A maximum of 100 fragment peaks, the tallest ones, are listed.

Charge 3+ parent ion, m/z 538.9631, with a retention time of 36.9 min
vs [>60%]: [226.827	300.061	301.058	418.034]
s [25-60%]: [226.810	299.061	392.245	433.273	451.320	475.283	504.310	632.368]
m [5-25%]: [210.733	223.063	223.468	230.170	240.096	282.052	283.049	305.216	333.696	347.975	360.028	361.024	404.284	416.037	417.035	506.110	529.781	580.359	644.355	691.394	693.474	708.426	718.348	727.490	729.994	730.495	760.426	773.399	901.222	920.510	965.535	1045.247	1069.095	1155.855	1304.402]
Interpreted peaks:
- 305.216: tag ion
- 433.273: b1+
- 451.320: y1+
- 504.310: b2+
- 580.359: y2+
- 632.368: b3+
- 691.394: y3-NH3+
- 708.426: y3+
- 760.426: b4+
Shortlist:
1) [+304.2071]-QAQQM[+15.9949]QEK[+304.2071] (confident, 99%)
Error: -1.1 ppm | Explained intensity: 20% | Neutral mass: 1613.867 Da | Residues the ladder does not order: none

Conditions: Enzyme used for proteolysis: trypsin. For these measurements the instrument was Orbitrap Fusion Lumos.